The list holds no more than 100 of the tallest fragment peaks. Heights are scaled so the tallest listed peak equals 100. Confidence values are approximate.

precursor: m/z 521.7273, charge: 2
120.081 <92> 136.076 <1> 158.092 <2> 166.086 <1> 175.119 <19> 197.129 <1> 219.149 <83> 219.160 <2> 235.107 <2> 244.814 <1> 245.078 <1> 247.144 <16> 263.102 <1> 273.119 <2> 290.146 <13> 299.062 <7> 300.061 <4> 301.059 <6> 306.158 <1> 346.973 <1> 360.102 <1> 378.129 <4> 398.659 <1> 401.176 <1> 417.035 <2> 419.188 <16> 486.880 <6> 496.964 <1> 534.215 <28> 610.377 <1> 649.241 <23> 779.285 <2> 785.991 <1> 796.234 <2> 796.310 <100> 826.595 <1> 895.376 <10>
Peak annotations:
* 796.31 = y(6)
* 120.08 = immonium F
* 219.15 = a(2)
* 534.22 = y(4)
* 649.24 = y(5)
* 175.12 = y(1)
* 419.19 = y(3)
* 247.14 = b(2)
* 290.15 = y(2)
* 895.38 = y(7)
* 378.13 = int. FDD
* 273.12 = y(2)-NH3
* 158.09 = y(1)-NH3
* 779.29 = y(6)-NH3
* 235.11 = int. FD-CO
* 360.10 = int. DDE
* 245.08 = int. DE
* 401.18 = y(3)-H2O
* 263.10 = int. FD
* 398.66 = y(6)++
Peptide call: FVFDDEDR, 0.99
Modifications: none | Explained intensity: 91% | Cleavages seen: 7 of 7 | Source protein: Glucose-1-phosphate adenylyltransferase (glgC, A0A2K8U2K0) | Position in protein: 310-317

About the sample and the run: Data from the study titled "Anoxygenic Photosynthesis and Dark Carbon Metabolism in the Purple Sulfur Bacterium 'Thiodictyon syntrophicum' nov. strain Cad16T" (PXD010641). The biological material was derived from Candidatus Thiodictyon syntrophicum str. Cad16. Recorded for this sample: strain: Cad16T; genome: GCA_002813775.1; material: cells from in situ dialysis bag culture; medium: autotrophic Pfennig's medium II; setting: Lake Cadagno chemocline, in situ. Digestion protease: trypsin. Measured on Q Exactive (HCD).